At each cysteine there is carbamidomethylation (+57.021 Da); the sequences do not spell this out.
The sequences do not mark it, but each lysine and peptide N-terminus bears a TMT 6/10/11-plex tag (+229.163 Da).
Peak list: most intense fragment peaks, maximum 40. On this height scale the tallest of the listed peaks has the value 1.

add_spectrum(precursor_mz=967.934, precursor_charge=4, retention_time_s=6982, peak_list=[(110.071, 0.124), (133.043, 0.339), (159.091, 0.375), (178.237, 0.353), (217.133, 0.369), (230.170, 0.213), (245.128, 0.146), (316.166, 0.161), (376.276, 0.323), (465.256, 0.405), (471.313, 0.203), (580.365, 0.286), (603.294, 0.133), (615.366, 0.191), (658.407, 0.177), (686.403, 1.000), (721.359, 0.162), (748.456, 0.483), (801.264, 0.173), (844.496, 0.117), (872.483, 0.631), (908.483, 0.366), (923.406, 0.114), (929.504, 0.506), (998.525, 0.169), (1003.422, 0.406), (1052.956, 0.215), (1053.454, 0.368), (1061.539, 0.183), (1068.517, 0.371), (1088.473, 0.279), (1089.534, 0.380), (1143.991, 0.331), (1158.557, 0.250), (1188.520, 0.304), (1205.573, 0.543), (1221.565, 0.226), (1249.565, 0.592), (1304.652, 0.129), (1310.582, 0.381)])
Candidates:
1) LQSGAWGCCPFAQAVCCEDHVHCCPAGFK with an M+1 precursor | 85%
Calculated monoisotopic mass: 3866.7072 Da
Intensity explained: 83%
Species: Felis catus
Stretches of unproven order: L1-Q2, S3-G4, P10-Q13, C17-D19, P25-A26, G27-F28
Marked peaks: {"y1": 376.276, "y3": 580.365, "y5": 748.456, "y6": 908.483, "y7": 1068.517, "y8": 1205.573, "y8^2+": 603.294, "y9": 1304.652, "y10^2+": 721.359, "y13^2+": 923.406, "y14^2+": 1003.422, "y15^2+": 1052.956, "y16^2+": 1088.473, "b2": 471.313, "b4": 615.366, "b5": 686.403, "b6": 872.483, "b7": 929.504, "b8": 1089.534, "b9": 1249.565, "y17-NH3^2+": 1143.991, "a5": 658.407, "a8": 1061.539, "a9": 1221.565, "int PF-CO": 217.133, "int PF": 245.128, "int PFA": 316.166, "H immonium": 110.071, "C(cam) immonium": 133.043, "W immonium": 159.091, "cleaved tag": 230.170, "y15^2+ isotope": 1053.454}

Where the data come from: Material from Felis catus was analysed. Sample conditions: material: kidney medulla. The protein sample was treated with trypsin for digestion. The instrument used was Orbitrap Fusion Lumos.